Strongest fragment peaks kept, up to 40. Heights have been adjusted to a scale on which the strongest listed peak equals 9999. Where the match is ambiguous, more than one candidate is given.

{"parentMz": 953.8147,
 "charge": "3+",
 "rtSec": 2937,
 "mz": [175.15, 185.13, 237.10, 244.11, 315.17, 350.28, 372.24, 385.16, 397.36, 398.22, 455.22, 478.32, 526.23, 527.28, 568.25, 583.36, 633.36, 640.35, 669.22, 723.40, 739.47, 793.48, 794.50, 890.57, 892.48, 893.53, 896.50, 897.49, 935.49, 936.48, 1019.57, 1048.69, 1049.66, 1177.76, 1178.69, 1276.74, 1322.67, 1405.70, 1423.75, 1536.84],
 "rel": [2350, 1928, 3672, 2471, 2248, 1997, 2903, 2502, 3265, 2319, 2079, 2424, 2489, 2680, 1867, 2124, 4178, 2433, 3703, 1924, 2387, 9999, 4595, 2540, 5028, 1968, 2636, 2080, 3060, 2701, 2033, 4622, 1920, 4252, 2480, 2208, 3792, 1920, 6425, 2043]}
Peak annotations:
175.15: y(1)+
237.10: b(2)+
350.28: b(3)+
397.36: y(7)++
478.32: b(4)+
583.36: y(5)+
633.36: b(12)++
669.22: b(13)++
793.48: y(7)+
794.50: y(7)+ M+1
890.57: y(17)++
892.48: y(8)+
893.53: y(8)+ M+1
896.50: b(8)+
1048.69: y(10)+
1049.66: y(10)+ M+1
1177.76: y(11)+
1178.69: y(11)+ M+1
1276.74: y(12)+
1405.70: b(14)-H2O+
1423.75: b(14)+
Top hit: VHLQPSSFPSANASC[Carbamidomethyl]VEGVVPLSSPHR
Estimated probability: 99%
Not ruled out: none close
Calculated mass: 2858.4134 Da
Precursor neutral mass: 2858.422 Da
Stretches of unproven order: V1-H2, P5-F8, P9-S10, A11-N12, G18-V19, P21-L22, S23-H26

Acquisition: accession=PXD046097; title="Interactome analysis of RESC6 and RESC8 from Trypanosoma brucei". Organism(s): Trypanosoma brucei. Sample conditions: strain: procyclic form 29-13; material: mitochondrial extract; extract: streptavidin pulldown of biotinylated proteins; genotype: RESC6-TurboID, RESC14 RNAi. Proteolysis: trypsin. Instrument and fragmentation method: Orbitrap Fusion Lumos, HCD. Fragment tolerance: 0.5 m/z.